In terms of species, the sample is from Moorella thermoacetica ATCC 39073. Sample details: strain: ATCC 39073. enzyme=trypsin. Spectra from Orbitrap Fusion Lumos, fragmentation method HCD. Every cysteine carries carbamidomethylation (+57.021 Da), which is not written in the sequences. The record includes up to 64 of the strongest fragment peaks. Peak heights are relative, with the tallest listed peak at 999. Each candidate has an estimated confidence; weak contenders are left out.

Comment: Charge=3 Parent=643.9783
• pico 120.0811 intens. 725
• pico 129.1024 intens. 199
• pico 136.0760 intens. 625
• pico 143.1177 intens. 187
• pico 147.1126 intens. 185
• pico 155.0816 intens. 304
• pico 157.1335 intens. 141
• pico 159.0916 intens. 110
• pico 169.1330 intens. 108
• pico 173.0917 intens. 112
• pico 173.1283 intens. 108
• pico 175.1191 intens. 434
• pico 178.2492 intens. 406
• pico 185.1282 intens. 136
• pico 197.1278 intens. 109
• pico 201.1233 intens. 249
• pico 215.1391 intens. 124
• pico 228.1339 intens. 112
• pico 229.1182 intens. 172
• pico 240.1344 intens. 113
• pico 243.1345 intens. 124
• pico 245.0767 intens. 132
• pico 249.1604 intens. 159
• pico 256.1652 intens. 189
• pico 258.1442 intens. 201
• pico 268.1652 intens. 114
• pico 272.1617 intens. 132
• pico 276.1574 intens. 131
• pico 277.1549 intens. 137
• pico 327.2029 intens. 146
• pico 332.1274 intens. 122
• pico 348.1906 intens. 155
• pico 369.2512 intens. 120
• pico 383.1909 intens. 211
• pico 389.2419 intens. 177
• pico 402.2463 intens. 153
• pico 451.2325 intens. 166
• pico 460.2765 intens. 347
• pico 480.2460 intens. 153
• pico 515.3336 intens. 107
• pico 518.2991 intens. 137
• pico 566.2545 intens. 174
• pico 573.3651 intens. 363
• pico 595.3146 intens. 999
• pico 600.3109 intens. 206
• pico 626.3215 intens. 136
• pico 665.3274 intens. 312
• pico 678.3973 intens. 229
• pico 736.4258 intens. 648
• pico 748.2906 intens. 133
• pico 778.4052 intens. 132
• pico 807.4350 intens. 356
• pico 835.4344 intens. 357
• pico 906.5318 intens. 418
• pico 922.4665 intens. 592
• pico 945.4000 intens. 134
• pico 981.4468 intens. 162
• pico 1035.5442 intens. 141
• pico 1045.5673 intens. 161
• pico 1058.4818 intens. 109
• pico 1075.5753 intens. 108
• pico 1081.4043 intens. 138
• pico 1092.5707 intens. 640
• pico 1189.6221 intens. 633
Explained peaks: 120.08: immonium F | 129.10: y1-H2O+ | 136.08: immonium Y | 147.11: y1+ | 240.13: b2-H2O+ | 258.14: b2+ | 276.16: y2+ | 348.19: YLA internal | 389.24: y3+ | 460.28: y4+ | 518.30: y9-H2O++ | 573.37: y5+ | 736.43: y6+ | 748.29: b6+ | 906.53: y8+ | 1081.40: b9+
Assignment: EKDMEDEFGLYLAIEK, probability 0.99
Calculated monoisotopic mass: 1928.9077 Da | Error: +2.8 ppm | Bonds covered: 10 of 15 | Observed mass: 1928.913 Da